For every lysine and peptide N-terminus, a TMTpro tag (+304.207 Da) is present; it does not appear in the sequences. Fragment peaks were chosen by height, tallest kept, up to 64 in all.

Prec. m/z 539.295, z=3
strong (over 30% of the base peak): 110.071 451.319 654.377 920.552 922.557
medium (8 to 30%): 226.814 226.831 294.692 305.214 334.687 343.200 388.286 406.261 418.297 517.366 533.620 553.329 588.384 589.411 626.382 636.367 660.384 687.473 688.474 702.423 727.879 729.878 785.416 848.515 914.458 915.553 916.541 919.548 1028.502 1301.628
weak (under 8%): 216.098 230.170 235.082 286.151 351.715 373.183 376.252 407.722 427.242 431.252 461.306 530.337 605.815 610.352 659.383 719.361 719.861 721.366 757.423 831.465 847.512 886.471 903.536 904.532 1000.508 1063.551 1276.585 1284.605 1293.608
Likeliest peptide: TFTMENHK, near certain, 99%
Modifications: only the fixed ones | Monoisotopic mass: 1614.8685 Da | Protein: Spb1 gene forserine protease (AJ428902) related protein (Bd2272, Q6MKV5) | Neutral mass: 1614.863 Da | Order not fixed by the main ion series: none
Fragment ions: {"110.071": "imm. H", "294.692": "y(2)^2", "305.214": "tag ion", "343.200": "y(3)-NH3^2", "351.715": "y(3)^2", "406.261": "b(1)", "407.722": "y(4)-NH3^2", "451.319": "y(1)", "533.620": "p-NH3^3", "553.329": "b(2)", "588.384": "y(2)", "605.815": "y(7)^2", "626.382": "a(3)", "636.367": "b(3)-H2O", "654.377": "b(3)", "702.423": "y(3)", "757.423": "a(4)", "785.416": "b(4)", "831.465": "y(4)", "886.471": "a(5)", "914.458": "b(5)", "1000.508": "a(6)", "1028.502": "b(6)", "1063.551": "y(6)"}

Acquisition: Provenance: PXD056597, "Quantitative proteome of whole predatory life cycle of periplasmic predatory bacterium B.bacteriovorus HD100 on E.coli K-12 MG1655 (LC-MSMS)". Organism(s): Bdellovibrio bacteriovorus HD100. Sample conditions: strain: HD100 and K-12 MG1655; material: cell pellet; genotype: wild type; medium: Ca/HEPES buffer. Digested with trypsin. Analysis was carried out on Orbitrap Fusion Lumos.